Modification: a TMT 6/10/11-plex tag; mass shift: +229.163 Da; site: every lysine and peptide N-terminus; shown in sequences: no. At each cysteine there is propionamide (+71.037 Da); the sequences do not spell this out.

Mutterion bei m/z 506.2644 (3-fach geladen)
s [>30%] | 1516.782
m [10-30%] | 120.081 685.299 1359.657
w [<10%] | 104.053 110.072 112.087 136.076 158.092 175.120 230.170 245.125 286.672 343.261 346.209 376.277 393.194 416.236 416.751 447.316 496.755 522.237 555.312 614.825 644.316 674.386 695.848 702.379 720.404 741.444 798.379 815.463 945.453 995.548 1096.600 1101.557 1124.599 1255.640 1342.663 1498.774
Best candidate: ADRFLYEMSR
Assignment confidence: almost certain, 99%
Modifications: only the fixed ones; Elemental formula: C64[13C]4H106N17[15N]O19S; Calculated monoisotopic mass: 1515.7707 Da; Share of listed intensity explained: 82%; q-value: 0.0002; From protein: Disheveled-associated activator of morphogenesis 2 (Daam2, Q80U19); Protein positions: 790-799; Taxon: Mus musculus; Precursor neutral mass: 1515.771 Da; Residues the ladder does not order: A1-D2
Assignments:
y1	175.120
y3	393.194
y4	522.237
y5	685.299
y6	798.379
y7	945.453
y8	1101.557
b2	416.236
b3++	286.672
b5++	416.751
b6	995.548
b7	1124.599
b8	1255.640
b9	1342.663
y1-NH3	158.092
y2-NH3	245.125
b3-NH3	555.312
b4-NH3	702.379
b5-NH3	815.463
a7	1096.600
prec	1516.782
imm M	104.053
imm R-NH3	112.087
imm F	120.081
imm Y	136.076
whole tag	230.170

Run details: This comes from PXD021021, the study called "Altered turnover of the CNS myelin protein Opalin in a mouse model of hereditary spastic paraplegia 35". The sample material stems from Mus musculus. Conditions of this sample: material: brain myelin; mixed conditions: wild type and FA2H knockout at 6, 13 and 17 months. Enzyme: trypsin. The data come from LTQ Orbitrap Velos. These are deconvoluted peaks, so an ion of higher charge, the precursor included, can appear at its 1+ m/z.